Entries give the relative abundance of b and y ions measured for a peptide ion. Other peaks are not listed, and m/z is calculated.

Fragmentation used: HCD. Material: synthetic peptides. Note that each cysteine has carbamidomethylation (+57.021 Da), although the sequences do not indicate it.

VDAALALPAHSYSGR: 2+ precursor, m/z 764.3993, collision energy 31
175.119  2 y1+
215.103  8 b2+
286.140  22 b3+
319.172  1 y3+
357.177  15 b4+
437.712  14 y8++
470.261  9 b5+
482.236  2 y4+
494.254  6 y9++
529.773  2 y10++
541.298  14 b6+
569.268  6 y5+
586.315  4 y11++
621.833  2 y12++
654.382  2 b7+
657.352  3 y13++
706.327  4 y6+
714.865  1 y14++
777.364  4 y7+
874.417  100 y8+
987.501  21 y9+
1058.538  28 y10+
1171.622  9 y11+
1242.659  2 y12+

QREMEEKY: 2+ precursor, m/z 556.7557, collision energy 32
182.081  18 y1+
310.176  26 y2+
545.250  23 b4+
674.293  62 b5+
803.335  100 b6+
931.430  21 b7+

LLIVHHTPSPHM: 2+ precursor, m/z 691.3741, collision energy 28
227.175  96 b2+
287.117  41 y2+
340.259  76 b3+
384.170  95 y3+
439.328  18 b4+
472.214  47 y8++
521.748  56 y9++
568.255  90 y5+
576.387  45 b5+
578.290  75 y10++
616.849  80 b11++
634.832  20 y11++
669.302  59 y6+
713.446  44 b6+
806.361  99 y7+
814.493  58 b7+
943.420  100 y8+
998.578  35 b9+
1042.489  56 y9+
1155.573  32 y10+

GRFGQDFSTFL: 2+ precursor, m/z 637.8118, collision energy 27
132.102  16 y1+
214.130  5 b2+
279.170  96 y2+
331.156  2 b6++
361.198  2 b3+
380.218  8 y3+
404.690  20 b7++
418.220  2 b4+
448.206  5 b8++
498.730  10 b9++
546.278  11 b5+
572.265  9 b10++
661.305  29 b6+
808.374  39 b7+
895.406  31 b8+
996.453  100 b9+
1143.522  25 b10+

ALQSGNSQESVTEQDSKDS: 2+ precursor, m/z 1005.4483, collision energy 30
185.128  31 b2+
313.187  33 b3+
349.172  32 y3+
400.219  14 b4+
436.204  50 y4+
551.231  42 y5+
658.315  13 b7+
679.289  44 y6+
808.332  32 y7+
909.380  100 y8+
915.417  14 b9+
1008.448  23 y9+
1095.480  46 y10+
1224.523  34 y11+
1439.613  18 y13+
1610.678  17 y15+
1697.710  15 y16+

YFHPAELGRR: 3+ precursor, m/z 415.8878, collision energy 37
175.119  34 y1+
251.166  13 y4++
315.688  2 y5++
351.206  11 y6++
388.242  4 y3+
399.733  100 y7++
448.198  4 b3+
468.262  6 y8++
501.326  6 y4+
541.796  2 y9++
630.368  4 y5+
701.405  8 y6+
798.458  7 y7+